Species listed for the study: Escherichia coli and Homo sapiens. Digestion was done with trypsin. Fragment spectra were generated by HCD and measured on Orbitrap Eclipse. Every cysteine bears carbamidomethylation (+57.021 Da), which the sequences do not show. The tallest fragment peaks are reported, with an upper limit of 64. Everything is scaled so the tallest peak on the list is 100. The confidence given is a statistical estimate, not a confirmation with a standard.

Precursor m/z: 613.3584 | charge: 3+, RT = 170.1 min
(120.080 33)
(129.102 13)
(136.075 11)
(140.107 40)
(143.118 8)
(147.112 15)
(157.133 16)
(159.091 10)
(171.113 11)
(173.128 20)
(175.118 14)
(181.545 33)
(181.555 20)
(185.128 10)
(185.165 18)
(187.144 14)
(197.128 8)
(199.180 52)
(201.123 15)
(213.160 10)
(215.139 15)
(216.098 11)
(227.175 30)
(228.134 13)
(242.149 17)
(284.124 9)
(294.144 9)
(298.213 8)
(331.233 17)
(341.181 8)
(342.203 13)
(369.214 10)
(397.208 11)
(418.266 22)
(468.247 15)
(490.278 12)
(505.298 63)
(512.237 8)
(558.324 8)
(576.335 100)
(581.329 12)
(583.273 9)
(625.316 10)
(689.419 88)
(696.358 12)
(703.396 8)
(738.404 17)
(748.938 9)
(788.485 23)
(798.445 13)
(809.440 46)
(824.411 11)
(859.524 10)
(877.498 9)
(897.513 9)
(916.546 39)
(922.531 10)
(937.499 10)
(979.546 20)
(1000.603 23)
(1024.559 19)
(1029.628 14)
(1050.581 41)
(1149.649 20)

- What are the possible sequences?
  ILDPEGLALGAVIASSK[+56.0262]K
Chance of being right: 90%

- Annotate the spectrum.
  576.335 is y5, 689.419 is y6, 505.298 is y4, 199.180 is a2, 809.440 is b8, 1050.581 is b11, 916.546 is y9, 227.175 is b2, 788.485 is y7, 418.266 is y3, 1149.649 is b12, 979.546 is b10, 185.165 is VI-CO internal, 242.149 is GLA internal, 331.233 is y2, 738.404 is b7, 157.133 is LA-CO internal, 468.247 is PEGLA internal, 201.123 is y3-NH3++, 147.112 is y1, 1029.628 is y10, 228.134 is GAV internal, 342.203 is b3, 129.102 is y1-H2O, 581.329 is PEGLAL internal, 171.113 is GL internal, 397.208 is PEGL internal, 213.160 is VI internal, 185.128 is LA internal, 625.316 is b6, 859.524 is y8, 922.531 is b9, 748.938 is y15++, 284.124 is PEG internal, 298.213 is LAL internal, 558.324 is y5-H2O, 143.118 is GL-CO internal

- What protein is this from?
  pre-rRNA 2'-O-ribose RNA methyltransferase FTSJ3 (FTSJ3, Q8IY81, Homo sapiens), residues 662 to 679.

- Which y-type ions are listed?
  y1, y2, y3, y4, y5, y6, y7, y8, y9, y10 and y15.